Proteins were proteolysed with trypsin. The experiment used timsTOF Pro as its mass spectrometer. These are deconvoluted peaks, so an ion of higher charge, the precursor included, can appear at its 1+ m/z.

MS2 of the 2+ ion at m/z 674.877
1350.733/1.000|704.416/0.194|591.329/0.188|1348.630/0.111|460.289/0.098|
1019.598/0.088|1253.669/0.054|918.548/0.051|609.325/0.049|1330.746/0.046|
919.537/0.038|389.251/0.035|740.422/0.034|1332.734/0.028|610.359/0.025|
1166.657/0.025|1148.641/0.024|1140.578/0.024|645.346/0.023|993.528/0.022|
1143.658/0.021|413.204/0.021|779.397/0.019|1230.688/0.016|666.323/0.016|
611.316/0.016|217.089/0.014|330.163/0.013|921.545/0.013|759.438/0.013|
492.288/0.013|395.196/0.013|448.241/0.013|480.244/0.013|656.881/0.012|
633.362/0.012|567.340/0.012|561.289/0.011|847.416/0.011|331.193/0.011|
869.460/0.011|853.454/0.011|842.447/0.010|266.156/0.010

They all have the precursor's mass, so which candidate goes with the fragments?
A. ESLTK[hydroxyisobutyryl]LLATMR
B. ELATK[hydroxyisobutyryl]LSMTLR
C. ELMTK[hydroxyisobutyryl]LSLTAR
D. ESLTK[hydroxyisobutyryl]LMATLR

D fits best. The b and y ion matches total 7 for A, 2 for B, 2 for C and 9 for D.

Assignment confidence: 0.90
Fragment ions: {"y6": 704.416, "y5": 591.329, "y4": 460.289, "y8": 1019.598, "y7": 918.548, "y3": 389.251, "b6-H2O": 740.422, "y10^2": 610.359, "b5": 645.346, "b4-H2O": 413.204, "b3": 330.163}